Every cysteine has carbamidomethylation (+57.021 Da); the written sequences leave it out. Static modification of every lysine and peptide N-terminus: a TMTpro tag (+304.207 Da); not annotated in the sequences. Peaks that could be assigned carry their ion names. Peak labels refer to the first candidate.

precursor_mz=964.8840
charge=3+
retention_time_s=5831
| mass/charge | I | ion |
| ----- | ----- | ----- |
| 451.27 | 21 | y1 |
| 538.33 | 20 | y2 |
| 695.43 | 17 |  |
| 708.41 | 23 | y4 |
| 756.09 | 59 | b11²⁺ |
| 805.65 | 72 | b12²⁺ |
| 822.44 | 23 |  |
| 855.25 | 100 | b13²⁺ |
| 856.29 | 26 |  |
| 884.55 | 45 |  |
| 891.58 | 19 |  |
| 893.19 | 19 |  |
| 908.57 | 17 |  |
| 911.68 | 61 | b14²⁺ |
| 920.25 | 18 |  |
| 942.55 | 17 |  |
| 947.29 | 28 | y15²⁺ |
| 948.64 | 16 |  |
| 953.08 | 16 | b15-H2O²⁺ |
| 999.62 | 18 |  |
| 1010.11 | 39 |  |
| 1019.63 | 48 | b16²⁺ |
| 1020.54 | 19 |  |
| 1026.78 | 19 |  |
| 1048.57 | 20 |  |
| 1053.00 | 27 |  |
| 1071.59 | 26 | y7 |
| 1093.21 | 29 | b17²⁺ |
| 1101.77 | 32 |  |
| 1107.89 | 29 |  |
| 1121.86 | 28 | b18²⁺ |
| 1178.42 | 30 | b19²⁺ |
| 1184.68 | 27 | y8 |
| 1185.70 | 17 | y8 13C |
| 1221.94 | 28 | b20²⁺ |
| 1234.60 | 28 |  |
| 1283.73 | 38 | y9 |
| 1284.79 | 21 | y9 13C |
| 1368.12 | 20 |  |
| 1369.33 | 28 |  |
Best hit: LENILLDSNGHVVLTDFGLSK - high
Chemical formula: C118[13C]14H216N28[15N]4O39; Precursor mass error: +1.7 ppm; Matched intensity: 58%; Cleavages seen: 10 of 20; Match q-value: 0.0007; Order not shown by the fragments: L1-L6, D7-H11, T15-D16

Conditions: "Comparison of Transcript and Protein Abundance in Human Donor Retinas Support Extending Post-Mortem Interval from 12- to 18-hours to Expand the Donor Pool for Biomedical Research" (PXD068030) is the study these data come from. Organism of origin: Homo sapiens. Sample details: material: retina (macular punch inferior to fovea); mixed in multiplex: post-mortem interval 12 h and 18 h, 7 donors; fraction: high pH fraction 32% acetonitrile. The enzyme used for digestion was trypsin. Instrument used: Orbitrap Eclipse. Fragmentation used: CID. Fragments were measured at unit resolution, so match them within 0.5 m/z.